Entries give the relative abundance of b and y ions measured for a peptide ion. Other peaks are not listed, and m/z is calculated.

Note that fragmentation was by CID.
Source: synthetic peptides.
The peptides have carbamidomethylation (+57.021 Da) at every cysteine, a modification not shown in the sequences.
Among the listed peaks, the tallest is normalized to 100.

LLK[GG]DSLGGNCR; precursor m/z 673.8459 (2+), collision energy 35
227.175(2) "b_2"
335.150(5) "y_2"
449.193(5) "y_3"
449.753(1) "b_8 2+"
469.313(41) "b_3"
506.214(18) "y_4"
506.775(3) "b_9 2+"
560.762(100) "y_9 2+"
563.235(64) "y_5"
584.340(12) "b_4"
617.304(31) "y_10 2+"
676.320(1) "y_6"
763.352(38) "y_7"
784.456(25) "b_6"
841.478(8) "b_7"
878.378(67) "y_8"
898.499(3) "b_8"
1012.542(3) "b_9"
1120.516(12) "y_9"
1172.573(3) "b_10"

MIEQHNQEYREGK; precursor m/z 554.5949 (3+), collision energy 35
204.134(4) "y_2"
245.132(6) "b_2"
326.674(3) "y_5 2+"
374.174(1) "b_3"
441.200(1) "b_7 2+"
455.225(1) "y_7 2+"
505.722(2) "b_8 2+"
512.246(4) "y_8 2+"
580.776(6) "y_9 2+"
639.292(1) "b_5"
644.805(12) "y_10 2+"
652.341(2) "y_5"
665.304(1) "b_10 2+"
709.326(100) "y_11 2+"
729.825(19) "b_11 2+"
758.336(4) "b_12 2+"
765.868(32) "y_12 2+"
781.384(2) "y_6"

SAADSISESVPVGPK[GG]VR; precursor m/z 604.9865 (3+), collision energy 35
230.114(5) "b_3"
274.187(2) "y_2"
307.193(3) "y_4 2+"
335.703(9) "y_5 2+"
345.140(7) "b_4"
385.238(4) "y_6 2+"
432.173(6) "b_5"
433.764(73) "y_7 2+"
483.298(16) "y_8 2+"
516.325(3) "y_3"
526.814(15) "y_9 2+"
545.257(11) "b_6"
591.336(10) "y_10 2+"
613.378(10) "y_4"
632.289(2) "b_7"
634.852(44) "y_11 2+"
670.399(18) "y_5"
691.394(28) "y_12 2+"
734.910(27) "y_13 2+"
761.331(3) "b_8"
769.468(5) "y_6"
770.386(3) "b_15 2+"
792.423(37) "y_14 2+"
827.942(100) "y_15 2+"
848.363(5) "b_9"
863.460(2) "y_16 2+"
866.521(57) "y_7"
947.432(6) "b_10"
965.589(1) "y_8"

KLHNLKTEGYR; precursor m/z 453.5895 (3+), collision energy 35
175.119(3) "y_1"
242.186(6) "b_2"
303.690(8) "b_5 2+"
313.151(8) "y_5 2+"
338.182(2) "y_2"
367.737(39) "b_6 2+"
377.198(6) "y_6 2+"
379.245(7) "b_3"
395.204(23) "y_3"
418.261(15) "b_7 2+"
433.740(18) "y_7 2+"
482.782(10) "b_8 2+"
490.762(10) "y_8 2+"
493.288(5) "b_4"
511.293(3) "b_9 2+"
524.246(22) "y_4"
559.291(100) "y_9 2+"
592.825(3) "b_10 2+"
606.372(17) "b_5"
615.833(63) "y_10 2+"
625.294(39) "y_5"
734.467(8) "b_6"
753.389(4) "y_6"
866.473(2) "y_7"
980.516(2) "y_8"

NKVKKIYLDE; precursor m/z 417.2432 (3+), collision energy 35
148.060(11) "y_1"
243.145(2) "b_2"
263.087(6) "y_2"
342.214(3) "b_3"
356.247(4) "b_6 2+"
390.711(2) "y_6 2+"
437.779(4) "b_7 2+"
470.309(6) "b_4"
494.321(20) "b_8 2+"
504.292(4) "y_8 2+"
551.835(100) "b_9 2+"
568.340(2) "y_9 2+"

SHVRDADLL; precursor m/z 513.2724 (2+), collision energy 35
225.098(11) "b_2"
245.186(4) "y_2"
324.167(5) "b_3"
391.183(57) "b_7 2+"
447.725(100) "b_8 2+"
469.756(4) "y_8 2+"
480.268(2) "b_4"
595.295(3) "b_5"
666.332(4) "b_6"
702.378(7) "y_6"
781.359(21) "b_7"
801.446(15) "y_7"
894.443(11) "b_8"

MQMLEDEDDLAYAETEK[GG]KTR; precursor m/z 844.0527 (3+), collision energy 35
260.106(11) "b_2"
391.147(12) "b_3"
503.270(1) "y_7 2+"
504.231(5) "b_4"
538.788(2) "y_8 2+"
620.320(2) "y_9 2+"
633.273(3) "b_5"
646.399(2) "y_4"
655.839(2) "y_10 2+"
712.381(4) "y_11 2+"
748.300(3) "b_6"
769.894(8) "y_12 2+"
775.442(2) "y_5"
827.408(15) "y_13 2+"
876.490(2) "y_6"
877.343(1) "b_7"
891.929(16) "y_14 2+"
949.442(62) "y_15 2+"
992.370(2) "b_8"
1005.532(11) "y_7"
1013.964(45) "y_16 2+"
1063.948(2) "b_17 2+"
1070.506(100) "y_17 2+"
1076.569(2) "y_8"
1107.397(1) "b_9"
1127.996(3) "b_18 2+"
1136.026(98) "y_18 2+"
1200.055(5) "y_19 2+"

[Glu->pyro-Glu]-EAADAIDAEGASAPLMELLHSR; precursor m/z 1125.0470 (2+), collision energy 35
369.140(16) "b_4"
399.210(7) "y_3"
440.178(36) "b_5"
512.294(7) "y_4"
553.262(26) "b_6"
625.378(10) "y_5"
627.337(1) "y_11 2+"
668.289(10) "b_7"
691.366(3) "y_13 2+"
739.326(12) "b_8"
754.421(10) "y_6"
755.888(5) "y_14 2+"
791.406(23) "y_15 2+"
848.920(7) "y_16 2+"
868.368(7) "b_9"
885.461(10) "y_7"
905.462(4) "y_17 2+"
925.390(9) "b_10"
940.980(25) "y_18 2+"
996.427(8) "b_11"
998.545(6) "y_8"
1034.012(2) "y_20 2+"
1083.459(1) "b_12"
1095.598(100) "y_9"
1166.635(29) "y_10"
1253.667(43) "y_11"
1324.704(11) "y_12"
1364.633(3) "b_15"
1381.726(44) "y_13"
1510.768(14) "y_14"
1581.805(10) "y_15"
1696.832(13) "y_16"
1809.916(1) "y_17"
1987.943(3) "b_20"

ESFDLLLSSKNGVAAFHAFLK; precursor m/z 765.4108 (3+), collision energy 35
260.197(2) "y_2"
308.184(3) "y_5 2+"
381.719(6) "y_6 2+"
407.265(6) "y_3"
417.237(11) "y_7 2+"
452.756(25) "y_8 2+"
478.302(12) "y_4"
479.177(7) "b_4"
502.290(4) "y_9 2+"
530.801(6) "y_10 2+"
560.798(2) "b_10 2+"
587.822(11) "y_11 2+"
592.261(8) "b_5"
615.361(22) "y_5"
617.819(7) "b_11 2+"
646.330(10) "b_12 2+"
651.870(6) "y_12 2+"
695.864(34) "b_13 2+"
705.345(17) "b_6"
731.383(11) "b_14 2+"
738.902(95) "y_14 2+"
795.444(89) "y_15 2+"
818.429(11) "b_7"
833.467(39) "y_7"
840.436(3) "b_16 2+"
851.986(76) "y_16 2+"
904.504(100) "y_8"
905.461(54) "b_8"
908.528(28) "y_17 2+"
944.484(10) "b_18 2+"
966.041(25) "y_18 2+"
992.494(3) "b_9"
1003.572(6) "y_9"
1018.018(5) "b_19 2+"
1039.575(24) "y_19 2+"
1060.594(11) "y_10"
1074.560(23) "b_20 2+"
1083.091(6) "y_20 2+"
1120.589(3) "b_10"
1174.637(8) "y_11"
1234.631(2) "b_11"
1291.653(8) "b_12"
1390.721(6) "b_13"
1461.758(2) "b_14"
1532.796(1) "b_15"

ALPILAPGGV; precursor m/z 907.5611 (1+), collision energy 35
329.182(9) "y_4"
395.265(7) "b_4"
400.219(9) "y_5"
508.349(6) "b_5"
513.303(6) "y_6"
579.386(100) "b_6"
676.439(2) "b_7"
723.440(27) "y_8"
733.461(5) "b_8"
790.482(13) "b_9"
836.524(1) "y_9"